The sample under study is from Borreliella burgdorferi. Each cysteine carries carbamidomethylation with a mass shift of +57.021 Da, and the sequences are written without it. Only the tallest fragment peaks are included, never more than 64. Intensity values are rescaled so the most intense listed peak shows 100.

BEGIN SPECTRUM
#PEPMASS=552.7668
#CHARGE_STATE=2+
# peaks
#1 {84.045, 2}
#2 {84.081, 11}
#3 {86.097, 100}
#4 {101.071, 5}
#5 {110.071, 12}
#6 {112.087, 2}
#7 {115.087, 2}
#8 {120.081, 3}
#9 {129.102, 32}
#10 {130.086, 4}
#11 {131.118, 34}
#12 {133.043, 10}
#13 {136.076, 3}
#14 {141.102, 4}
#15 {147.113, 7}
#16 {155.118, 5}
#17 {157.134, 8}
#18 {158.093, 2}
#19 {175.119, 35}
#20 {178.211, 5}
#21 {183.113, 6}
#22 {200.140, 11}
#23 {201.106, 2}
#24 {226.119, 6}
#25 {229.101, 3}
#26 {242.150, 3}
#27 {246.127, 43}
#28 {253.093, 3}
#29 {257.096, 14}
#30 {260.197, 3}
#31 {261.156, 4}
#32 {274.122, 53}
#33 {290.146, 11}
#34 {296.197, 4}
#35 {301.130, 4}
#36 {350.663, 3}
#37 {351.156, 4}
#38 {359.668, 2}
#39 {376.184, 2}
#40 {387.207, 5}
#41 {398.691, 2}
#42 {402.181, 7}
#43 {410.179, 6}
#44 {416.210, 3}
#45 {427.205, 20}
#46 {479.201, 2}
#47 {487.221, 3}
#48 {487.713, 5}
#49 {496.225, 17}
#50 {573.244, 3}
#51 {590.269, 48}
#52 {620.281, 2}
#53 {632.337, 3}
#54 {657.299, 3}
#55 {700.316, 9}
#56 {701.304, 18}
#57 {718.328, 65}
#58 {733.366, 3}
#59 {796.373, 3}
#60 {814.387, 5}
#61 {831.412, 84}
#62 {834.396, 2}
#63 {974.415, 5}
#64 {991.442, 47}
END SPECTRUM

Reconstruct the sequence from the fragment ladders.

Precursor m/z 552.7668 at 2+ works out to 1103.519 Da neutral mass.

y fragments, read from the C-terminus, starting with one water and one proton (19.018):
y1 175.119: +156.101 = R
y2 290.146: +115.027 = D
y3 427.205: +137.059 = H
y4 590.269: +163.064 = Y
y5 718.328: +128.059 = Q
y6 831.412: +113.084 = L/I
y7 991.442: +160.030 = C(+57.02)
Remainder from the last y ion to MH+: 113.08 = L/I

Reading the b ions from the N-terminus, with a proton (1.007) as the start:
b2 274.122: +273.115 = possibly C(+57.02) + L/I, or S + W
b3 387.207: +113.085 = L/I

The matching peptide is ICIQYHDR; 1103.518 Da is its calculated mass. Caveat: nothing in these steps tells L from I.

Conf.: high
Annotation: 86.097 [immonium L/I]; 831.412 [y6]; 718.328 [y5]; 274.122 [b2]; 590.269 [y4]; 991.442 [y7]; 246.127 [a2]; 175.119 [y1]; 427.205 [y3]; 701.304 [y5-NH3]; 496.225 [y7++]; 110.071 [immonium H]; 290.146 [y2]; 133.043 [immonium C(cam)]; 700.316 [y5-H2O]; 402.181 [internal-CIQ]; 410.179 [y3-NH3]; 487.713 [y7-NH3++]; 814.387 [y6-NH3]; 974.415 [y7-NH3]; 101.071 [immonium Q]; 387.207 [b3]; 301.130 [internal-YH]; 351.156 [y5-NH3++]; 573.244 [y4-NH3]; 416.210 [y6++]; 242.150 [internal-IQ]; 253.093 [internal-HD]; 487.221 [y7-H2O++]; 350.663 [y5-H2O++]; 136.076 [immonium Y]; 359.668 [y5++]; 84.045 [immonium Q-NH3]; 112.087 [immonium R-NH3]; 158.093 [y1-NH3]